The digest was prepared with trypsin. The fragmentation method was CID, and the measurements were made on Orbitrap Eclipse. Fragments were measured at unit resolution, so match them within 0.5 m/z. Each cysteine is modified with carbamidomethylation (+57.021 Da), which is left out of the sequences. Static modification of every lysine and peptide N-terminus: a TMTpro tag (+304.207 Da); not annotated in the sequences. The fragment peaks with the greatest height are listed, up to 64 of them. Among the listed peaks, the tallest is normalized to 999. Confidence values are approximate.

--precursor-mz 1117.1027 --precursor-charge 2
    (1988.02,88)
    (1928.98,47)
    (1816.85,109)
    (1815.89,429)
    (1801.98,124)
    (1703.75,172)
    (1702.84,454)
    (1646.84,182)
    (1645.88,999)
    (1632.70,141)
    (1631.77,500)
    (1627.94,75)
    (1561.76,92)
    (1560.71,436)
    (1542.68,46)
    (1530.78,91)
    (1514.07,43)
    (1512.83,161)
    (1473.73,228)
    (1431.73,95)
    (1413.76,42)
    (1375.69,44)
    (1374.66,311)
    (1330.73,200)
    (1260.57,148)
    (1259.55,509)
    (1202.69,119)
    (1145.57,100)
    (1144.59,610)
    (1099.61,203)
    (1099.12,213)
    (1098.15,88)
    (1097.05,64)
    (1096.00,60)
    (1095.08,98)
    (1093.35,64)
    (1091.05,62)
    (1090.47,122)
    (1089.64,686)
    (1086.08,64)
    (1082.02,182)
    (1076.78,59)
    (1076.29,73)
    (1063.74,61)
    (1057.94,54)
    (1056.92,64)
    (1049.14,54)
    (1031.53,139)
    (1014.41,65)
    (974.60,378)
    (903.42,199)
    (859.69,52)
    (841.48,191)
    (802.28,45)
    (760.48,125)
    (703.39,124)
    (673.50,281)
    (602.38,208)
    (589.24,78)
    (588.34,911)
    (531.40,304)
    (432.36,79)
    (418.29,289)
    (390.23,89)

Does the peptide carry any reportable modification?
None.

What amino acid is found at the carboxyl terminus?
R = arginine.

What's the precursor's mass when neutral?
2232.191 Da; that is (m/z − 1.00728) times 2.

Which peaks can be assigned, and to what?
{"y4": 432.36, "y6 +GV": 588.34, "y7 +D": 703.39, "y8 +V": 802.28, "y9 +T": 903.42, "y10 +Q": 1031.53, "y11 +L": 1144.59, "y12 +D": 1259.55, "y13 +D": 1374.66, "y14 +V": 1473.73, "y15 +S": 1560.71, "y16 +A": 1631.77, "y17 +A": 1702.84, "y18 +L": 1815.89, "b1 +L": 418.29, "b2 +L": 531.40, "b3 +A": 602.38, "b4 +A": 673.50, "b5 +S": 760.48, "b6 +V": 859.69, "b7 +D": 974.60, "b8 +D": 1089.64, "b9 +L": 1202.69, "b10 +Q": 1330.73, "b11 +T": 1431.73, "b12 +V": 1530.78, "b13 +D": 1645.88, "b15 +GV": 1801.98, "b17 +GE": 1988.02, "y10-NH3": 1014.41, "y15-H2O": 1542.68, "b6-H2O": 841.48, "b11-H2O": 1413.76, "b12-H2O": 1512.83, "b13-H2O": 1627.94, "a1": 390.23, "y6 13C": 589.24, "b8 13C": 1090.47, "y11 13C": 1145.57, "y12 13C": 1260.57, "y13 13C": 1375.69, "y15 13C": 1561.76, "y16 13C": 1632.70, "b13 13C": 1646.84, "y17 13C": 1703.75, "y18 13C": 1816.85}

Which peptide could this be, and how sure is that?
LLAASVDDLQTVDGVGEAR
Probability correct: 99%

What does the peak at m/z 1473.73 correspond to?
The ion y14 accounts for m/z 1473.73: the last 14 residues (VDDLQTVDGVGEAR), charge 1+.

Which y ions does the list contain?
y4, y6, y7, y8, y9, y10, y11, y12, y13, y14, y15, y16, y17 and y18.

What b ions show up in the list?
b1, b2, b3, b4, b5, b6, b7, b8, b9, b10, b11, b12, b13, b15 and b17.